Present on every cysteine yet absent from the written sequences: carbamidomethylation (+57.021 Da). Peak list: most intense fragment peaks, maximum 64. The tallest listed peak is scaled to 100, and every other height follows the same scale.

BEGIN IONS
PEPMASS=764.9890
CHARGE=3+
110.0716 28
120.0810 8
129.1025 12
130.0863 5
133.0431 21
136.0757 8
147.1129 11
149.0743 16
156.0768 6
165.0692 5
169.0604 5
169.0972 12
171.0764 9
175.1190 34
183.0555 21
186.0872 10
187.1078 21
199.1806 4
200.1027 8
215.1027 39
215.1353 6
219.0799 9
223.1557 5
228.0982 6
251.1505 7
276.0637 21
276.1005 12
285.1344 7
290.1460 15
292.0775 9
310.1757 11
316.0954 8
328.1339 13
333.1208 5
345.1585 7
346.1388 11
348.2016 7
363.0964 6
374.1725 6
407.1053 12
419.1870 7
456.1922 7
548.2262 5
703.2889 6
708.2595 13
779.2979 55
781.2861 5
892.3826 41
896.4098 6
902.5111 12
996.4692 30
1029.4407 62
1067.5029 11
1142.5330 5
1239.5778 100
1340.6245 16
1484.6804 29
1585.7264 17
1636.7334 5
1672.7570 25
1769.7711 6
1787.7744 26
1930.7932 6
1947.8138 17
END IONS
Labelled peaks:
y10 1239.5778
y8 1029.4407
y6 779.2979
y7 892.3826
b2 215.1027
y1 175.1190
y13 1484.6804
immonium H 110.0716
y16 1787.7744
y15 1672.7570
int(CD) 276.0637
a2 187.1078
immonium C(cam) 133.0431
y17 1947.8138
y11 1340.6245
y2 290.1460
y5 708.2595
b3-H2O 328.1339
int(DMC) 407.1053
b3 346.1388
int(MC) 292.0775
int(PLH) 348.2016
int(IAC) 345.1585
int(LH) 251.1505
y3 419.1870
y17-NH3 1930.7932
int(CDS) 363.0964
y16-H2O 1769.7711
y9 1142.5330
int(LH-CO) 223.1557
y4 548.2262
Candidate: VDMCDSTGSTPLHIACEEDR, probability 99%
Modifications: only the fixed ones
Elemental formula: C90H145N27O37S3
Calculated mass: 2291.9457 Da
Explained intensity: 68%
Backbone bonds with an ion: 16 of 19
Order taken from the database: V1-D2, S6-T7, G8-S9

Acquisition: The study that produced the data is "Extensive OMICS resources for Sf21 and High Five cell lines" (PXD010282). Organisms in this study: Spodoptera frugiperda and Trichoplusia ni. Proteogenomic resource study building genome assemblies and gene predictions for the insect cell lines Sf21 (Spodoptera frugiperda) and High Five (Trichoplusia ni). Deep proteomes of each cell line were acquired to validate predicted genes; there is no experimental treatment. Recorded for this sample: strain: Sf21; material: cells; extract: tryptic peptides, high pH reversed-phase prefractionated; method: MaxQuant Andromeda peak list, HCD FTMS. The protease here was trypsin. Peaks come from MaxQuant's processed lists, in which most multiply charged fragments are given as 1+.